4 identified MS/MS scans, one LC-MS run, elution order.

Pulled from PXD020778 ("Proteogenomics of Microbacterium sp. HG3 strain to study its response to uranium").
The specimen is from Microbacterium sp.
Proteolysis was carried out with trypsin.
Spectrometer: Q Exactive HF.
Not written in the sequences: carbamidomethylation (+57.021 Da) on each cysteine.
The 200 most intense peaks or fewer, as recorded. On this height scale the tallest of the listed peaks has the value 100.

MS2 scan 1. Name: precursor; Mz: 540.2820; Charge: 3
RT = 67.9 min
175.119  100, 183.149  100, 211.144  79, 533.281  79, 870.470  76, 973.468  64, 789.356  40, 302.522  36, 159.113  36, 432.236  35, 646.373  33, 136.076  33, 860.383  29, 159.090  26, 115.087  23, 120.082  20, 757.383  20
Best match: AAYRPDDALLTWAR - 90%
Assigned peaks: 175.119 (y1) | 432.236 (y3) | 533.281 (y4) | 646.373 (y5) | 789.356 (b7) | 860.383 (b8) | 973.468 (b9) | 115.087 (a2) | 136.076 (imm(Y)) | 159.090 (imm(W))

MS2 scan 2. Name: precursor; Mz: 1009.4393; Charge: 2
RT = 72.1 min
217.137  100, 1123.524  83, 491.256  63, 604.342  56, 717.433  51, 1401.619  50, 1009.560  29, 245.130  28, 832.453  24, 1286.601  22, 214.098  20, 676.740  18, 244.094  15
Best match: MIENEDYCMDIITQSR - 99%
Assigned peaks: 491.256 (y4) | 604.342 (y5) | 717.433 (y6) | 832.453 (y7) | 1123.524 (y9) | 1286.601 (y10) | 1401.619 (y11) | 245.130 (b2) | 217.137 (a2) | 244.094 (int. EN)

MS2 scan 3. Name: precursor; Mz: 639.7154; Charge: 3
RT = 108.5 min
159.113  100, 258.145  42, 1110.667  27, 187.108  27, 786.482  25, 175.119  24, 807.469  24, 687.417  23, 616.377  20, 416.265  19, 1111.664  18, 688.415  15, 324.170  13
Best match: SVALISHVPQVVASLLAGR - 90%
Assigned peaks: 175.119 (y1) | 416.265 (y4) | 616.377 (y6) | 687.417 (y7) | 786.482 (y8) | 1110.667 (y11) | 187.108 (b2) | 258.145 (b3) | 807.469 (b8) | 159.113 (a2) | 324.170 (int. SHV) | 688.415 (y7+i) | 1111.664 (y11+i)

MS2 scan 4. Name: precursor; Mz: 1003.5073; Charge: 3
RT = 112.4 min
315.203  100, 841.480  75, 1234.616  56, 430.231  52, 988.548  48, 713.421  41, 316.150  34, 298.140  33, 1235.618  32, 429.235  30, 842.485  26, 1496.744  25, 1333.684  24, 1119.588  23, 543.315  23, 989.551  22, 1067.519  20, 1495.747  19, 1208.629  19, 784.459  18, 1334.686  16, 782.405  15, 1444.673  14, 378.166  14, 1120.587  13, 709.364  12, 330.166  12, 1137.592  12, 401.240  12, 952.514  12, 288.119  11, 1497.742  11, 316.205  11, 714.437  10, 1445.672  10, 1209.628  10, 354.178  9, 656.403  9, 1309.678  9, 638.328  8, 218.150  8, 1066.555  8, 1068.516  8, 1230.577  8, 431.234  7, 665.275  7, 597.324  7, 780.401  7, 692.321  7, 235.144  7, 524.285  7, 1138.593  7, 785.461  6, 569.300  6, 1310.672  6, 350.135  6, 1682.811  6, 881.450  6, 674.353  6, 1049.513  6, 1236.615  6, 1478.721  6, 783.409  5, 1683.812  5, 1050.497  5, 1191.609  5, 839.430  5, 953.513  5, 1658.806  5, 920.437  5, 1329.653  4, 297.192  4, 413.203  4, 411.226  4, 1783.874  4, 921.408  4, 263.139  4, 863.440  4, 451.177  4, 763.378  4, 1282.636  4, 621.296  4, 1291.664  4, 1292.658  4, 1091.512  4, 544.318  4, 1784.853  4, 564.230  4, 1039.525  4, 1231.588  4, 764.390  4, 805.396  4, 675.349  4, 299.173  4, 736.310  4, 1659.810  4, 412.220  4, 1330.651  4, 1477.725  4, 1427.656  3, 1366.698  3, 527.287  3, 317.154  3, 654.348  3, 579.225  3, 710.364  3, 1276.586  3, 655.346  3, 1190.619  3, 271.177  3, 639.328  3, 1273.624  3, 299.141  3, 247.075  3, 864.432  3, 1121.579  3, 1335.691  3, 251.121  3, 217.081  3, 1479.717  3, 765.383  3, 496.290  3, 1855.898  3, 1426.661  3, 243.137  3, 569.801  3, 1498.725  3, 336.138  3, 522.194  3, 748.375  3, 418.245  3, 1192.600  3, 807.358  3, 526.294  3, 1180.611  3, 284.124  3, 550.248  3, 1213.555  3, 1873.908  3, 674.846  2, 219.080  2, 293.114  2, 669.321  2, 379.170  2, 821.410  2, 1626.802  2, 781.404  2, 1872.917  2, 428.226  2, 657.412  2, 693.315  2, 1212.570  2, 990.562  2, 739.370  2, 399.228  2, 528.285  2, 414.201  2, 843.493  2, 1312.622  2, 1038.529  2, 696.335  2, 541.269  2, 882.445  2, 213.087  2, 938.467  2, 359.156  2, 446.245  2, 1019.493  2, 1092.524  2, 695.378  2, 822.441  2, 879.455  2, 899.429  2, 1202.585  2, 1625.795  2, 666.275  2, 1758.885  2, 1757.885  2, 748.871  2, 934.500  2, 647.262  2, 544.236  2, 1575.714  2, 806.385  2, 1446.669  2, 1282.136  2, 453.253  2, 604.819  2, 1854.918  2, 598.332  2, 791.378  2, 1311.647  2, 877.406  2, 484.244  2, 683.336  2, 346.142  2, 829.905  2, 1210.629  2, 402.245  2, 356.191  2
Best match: VGEPTGAARLANAMVGALGGDGGALTPGEAATR - 90%
Assigned peaks: 418.245 (y4) | 1329.653 (y15) | 1234.616 (y27²⁺) | 484.244 (b5) | 683.336 (b8) | 839.430 (b9) | 952.514 (b10) | 1137.592 (b12) | 569.300 (b12²⁺) | 1208.629 (b13) | 604.819 (b13²⁺) | 1495.747 (b16) | 748.375 (b16²⁺) | 1312.622 (y15-NH3) | 1496.744 (y17-NH3) | 1783.874 (y20-NH3) | 1854.918 (y21-NH3) | 821.410 (b9-H2O) | 934.500 (b10-H2O) | 1119.588 (b12-H2O) | 1190.619 (b13-H2O) | 1191.609 (b13-NH3) | 1477.725 (b16-H2O) | 1478.721 (b16-NH3) | 739.370 (b16-H2O²⁺) | 1038.529 (b24-H2O²⁺) | 569.801 (b12²⁺+i) | 748.871 (b16²⁺+i) | 953.513 (b10+i) | 1120.587 (b12-H2O+i) | 1138.593 (b12+i) | 1209.628 (b13+i) | 1210.629 (b13+2i) | 1330.651 (y15+i) | 1479.717 (b16-NH3+i) | 1497.742 (y17-NH3+i)